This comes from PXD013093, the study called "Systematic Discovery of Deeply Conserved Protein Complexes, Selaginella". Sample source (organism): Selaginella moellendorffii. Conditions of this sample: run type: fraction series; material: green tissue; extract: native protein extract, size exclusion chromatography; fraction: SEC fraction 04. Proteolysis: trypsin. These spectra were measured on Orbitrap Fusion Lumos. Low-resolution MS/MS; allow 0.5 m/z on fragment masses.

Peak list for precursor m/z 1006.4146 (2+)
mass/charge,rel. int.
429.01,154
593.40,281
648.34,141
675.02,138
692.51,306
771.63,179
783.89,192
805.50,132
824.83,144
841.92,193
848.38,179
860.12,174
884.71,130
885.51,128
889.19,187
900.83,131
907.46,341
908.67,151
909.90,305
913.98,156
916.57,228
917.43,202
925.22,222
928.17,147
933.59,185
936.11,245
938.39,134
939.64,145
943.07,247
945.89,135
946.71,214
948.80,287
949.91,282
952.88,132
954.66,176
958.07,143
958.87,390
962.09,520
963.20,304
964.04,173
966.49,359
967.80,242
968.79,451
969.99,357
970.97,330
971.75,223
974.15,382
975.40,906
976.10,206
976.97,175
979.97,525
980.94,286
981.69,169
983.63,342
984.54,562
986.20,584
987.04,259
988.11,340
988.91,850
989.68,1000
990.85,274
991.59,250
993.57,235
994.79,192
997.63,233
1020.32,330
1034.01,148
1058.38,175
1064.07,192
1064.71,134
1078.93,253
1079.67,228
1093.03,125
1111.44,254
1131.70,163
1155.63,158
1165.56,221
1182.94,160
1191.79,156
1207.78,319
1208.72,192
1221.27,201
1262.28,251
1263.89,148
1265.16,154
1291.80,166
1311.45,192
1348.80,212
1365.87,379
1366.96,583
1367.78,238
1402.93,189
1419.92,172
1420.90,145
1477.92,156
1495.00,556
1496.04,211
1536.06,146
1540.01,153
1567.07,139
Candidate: DETTAEGTEEQEVDDTSR (strong, 90%)
Error: +0.4 ppm
Share of listed intensity explained: 15%
Backbone bonds with an ion: 7 of 17
Residues the ladder does not order: D1-E2, T3-A5, G7-T8, E9-Q11, D14-R18
Peak identities:
ion	m/z
y5	593.40
y6	692.51
y10	1207.78
y12	1365.87
y13	1495.00
y16++	884.71
b8	805.50
b11	1191.79
b13	1419.92
y11-NH3	1291.80
y12-NH3	1348.80
b9-H2O	916.57
precursor-H2O++	997.63
y10 isotope	1208.72
b13 isotope	1420.90
y13 isotope	1496.04